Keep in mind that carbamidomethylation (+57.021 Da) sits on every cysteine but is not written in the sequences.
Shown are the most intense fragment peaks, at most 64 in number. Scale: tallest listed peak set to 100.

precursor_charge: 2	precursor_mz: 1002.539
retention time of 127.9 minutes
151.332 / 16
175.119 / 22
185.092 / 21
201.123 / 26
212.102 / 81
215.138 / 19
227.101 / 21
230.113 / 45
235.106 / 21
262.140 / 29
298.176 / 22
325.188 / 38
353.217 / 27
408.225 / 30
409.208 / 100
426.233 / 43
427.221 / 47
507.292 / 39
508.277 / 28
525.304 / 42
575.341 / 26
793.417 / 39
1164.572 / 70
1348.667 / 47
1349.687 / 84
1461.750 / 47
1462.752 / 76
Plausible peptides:
1) QTITVLALDNAAMSSLLDK | 0.90
Modified residues: none | Chemical formula: C86H150N22O30S | Intensity explained: 61% | Cleavages seen: 7 of 18 | Precursor neutral mass: 2003.063 Da
Peak annotations: {"201.123": "internal TV", "212.102": "b(2)-H2O", "215.138": "internal TI", "230.113": "b(2)", "262.140": "y(2)", "325.188": "b(3)-H2O", "426.233": "b(4)-H2O", "427.221": "b(4)-NH3", "525.304": "b(5)-H2O", "575.341": "y(5)", "793.417": "y(7)", "1164.572": "y(11)", "1348.667": "y(13)", "1461.750": "y(14)", "1462.752": "y(14) iso1"}

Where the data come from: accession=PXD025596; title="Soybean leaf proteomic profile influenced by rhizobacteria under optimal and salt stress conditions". The sample comes from Glycine max. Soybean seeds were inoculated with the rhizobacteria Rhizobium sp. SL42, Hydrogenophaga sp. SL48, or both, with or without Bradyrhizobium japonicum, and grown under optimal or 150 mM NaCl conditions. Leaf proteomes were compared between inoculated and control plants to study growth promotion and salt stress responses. Leaf protein extracted with a plant total protein kit after methanol/acetone washes, tryptic digestion, shotgun LC-MS/MS on Orbitrap, Mascot search against soybean RefSeq. Recorded for this sample: material: leaf; setting: growth chamber, vermiculite; time: 28 days after planting. The enzyme used for digestion was trypsin. The experiment used Q Exactive HF as its mass spectrometer.